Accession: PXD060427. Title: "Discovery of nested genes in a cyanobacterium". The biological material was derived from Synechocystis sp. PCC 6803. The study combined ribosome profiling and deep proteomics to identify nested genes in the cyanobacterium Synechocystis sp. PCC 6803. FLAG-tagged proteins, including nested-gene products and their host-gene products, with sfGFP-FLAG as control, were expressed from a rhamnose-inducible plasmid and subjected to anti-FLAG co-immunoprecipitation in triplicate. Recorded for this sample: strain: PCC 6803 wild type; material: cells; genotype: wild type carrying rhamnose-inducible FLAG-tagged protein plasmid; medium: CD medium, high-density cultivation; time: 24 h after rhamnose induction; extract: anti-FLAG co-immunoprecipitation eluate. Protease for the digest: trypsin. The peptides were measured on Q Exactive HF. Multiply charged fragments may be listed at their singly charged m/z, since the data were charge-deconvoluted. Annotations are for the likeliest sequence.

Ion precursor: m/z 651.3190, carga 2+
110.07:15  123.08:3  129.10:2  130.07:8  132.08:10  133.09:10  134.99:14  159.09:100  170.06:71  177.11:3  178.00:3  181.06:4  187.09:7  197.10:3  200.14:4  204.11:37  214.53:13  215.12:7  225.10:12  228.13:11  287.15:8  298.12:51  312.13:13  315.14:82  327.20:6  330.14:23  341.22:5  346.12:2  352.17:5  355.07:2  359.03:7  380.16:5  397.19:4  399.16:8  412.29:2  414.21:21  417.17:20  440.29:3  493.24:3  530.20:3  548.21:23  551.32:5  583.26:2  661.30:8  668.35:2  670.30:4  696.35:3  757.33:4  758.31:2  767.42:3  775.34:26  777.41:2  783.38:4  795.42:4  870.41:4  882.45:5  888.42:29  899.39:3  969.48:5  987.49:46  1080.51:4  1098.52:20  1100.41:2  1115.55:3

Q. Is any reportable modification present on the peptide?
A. No reportable modification.

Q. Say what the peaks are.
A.
Imm-W: 159.09
b2: 315.14
b2-NH3: 298.12
y9: 987.49
y8: 888.42
y7: 775.34
y3: 330.14
y5: 548.21
b3: 414.21
y10-NH3: 1098.52
y4: 417.17
Imm-H: 110.07
y3-H2O: 312.13
internal SH: 225.10
internal QV: 228.13
y4-H2O: 399.16
y6: 661.30
a2: 287.15
internal VIN: 327.20
y9-H2O: 969.48
internal QVI: 341.22
y8-H2O: 870.41
internal QV-CO: 200.14
y7-H2O: 757.33
b3-NH3: 397.19
y10: 1115.55
y5-H2O: 530.20
internal VINI: 440.29
internal SH-CO: 197.10
y7-NH3: 758.31

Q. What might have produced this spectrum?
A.
1) WQVINIMSHSS (prob. 99%)

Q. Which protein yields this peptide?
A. Small ribosomal subunit protein uS17 (rpsQ, P73311), residues 71 to 81.